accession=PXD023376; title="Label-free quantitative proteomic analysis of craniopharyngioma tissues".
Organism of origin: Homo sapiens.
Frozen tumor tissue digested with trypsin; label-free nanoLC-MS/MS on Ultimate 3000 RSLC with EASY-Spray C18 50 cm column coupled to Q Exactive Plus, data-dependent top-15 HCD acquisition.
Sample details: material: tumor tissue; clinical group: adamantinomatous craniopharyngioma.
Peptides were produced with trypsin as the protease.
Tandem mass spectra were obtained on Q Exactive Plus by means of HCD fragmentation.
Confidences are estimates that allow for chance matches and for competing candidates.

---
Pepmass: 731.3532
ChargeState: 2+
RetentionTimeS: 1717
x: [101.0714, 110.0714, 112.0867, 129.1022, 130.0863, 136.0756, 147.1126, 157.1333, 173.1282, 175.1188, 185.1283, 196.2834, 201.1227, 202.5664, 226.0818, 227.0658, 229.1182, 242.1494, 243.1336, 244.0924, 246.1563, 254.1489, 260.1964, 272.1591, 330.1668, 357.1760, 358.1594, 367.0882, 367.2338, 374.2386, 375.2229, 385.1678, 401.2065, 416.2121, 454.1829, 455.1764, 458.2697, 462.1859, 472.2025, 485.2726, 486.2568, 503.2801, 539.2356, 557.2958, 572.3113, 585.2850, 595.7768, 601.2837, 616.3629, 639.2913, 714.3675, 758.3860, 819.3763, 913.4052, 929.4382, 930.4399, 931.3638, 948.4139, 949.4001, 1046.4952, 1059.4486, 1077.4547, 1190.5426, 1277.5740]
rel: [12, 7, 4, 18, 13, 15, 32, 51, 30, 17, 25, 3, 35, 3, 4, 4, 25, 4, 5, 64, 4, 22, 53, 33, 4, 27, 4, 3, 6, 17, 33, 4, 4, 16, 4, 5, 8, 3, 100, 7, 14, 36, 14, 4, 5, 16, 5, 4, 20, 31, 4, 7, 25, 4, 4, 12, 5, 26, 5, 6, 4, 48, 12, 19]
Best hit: ALSIEESC(+57.02)RPGDK
Confidence in the match: 0.99
Modified residues: carbamidomethylation on C8
Intensity explained: 40%
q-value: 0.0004
Species: Homo sapiens
Order not fixed by the main ion series: A1-L2, S7-C8, P10-D12
Assigned peaks: y1 = 147.11, y4 = 416.21, y5 = 572.31, y7 = 819.38, y8 = 948.41, y9 = 1077.45, y9(2+) = 539.24, y10 = 1190.54, y10(2+) = 595.78, y11 = 1277.57, y11(2+) = 639.29, b2 = 185.13, b3 = 272.16, b9 = 1046.50, y1-18 = 129.10, y1-17 = 130.09, y6-17(2+) = 358.16, y9-18 = 1059.45, b3-18 = 254.15, b4-18 = 367.23, a2 = 157.13, internal SIE = 330.17, immonium R-17 = 112.09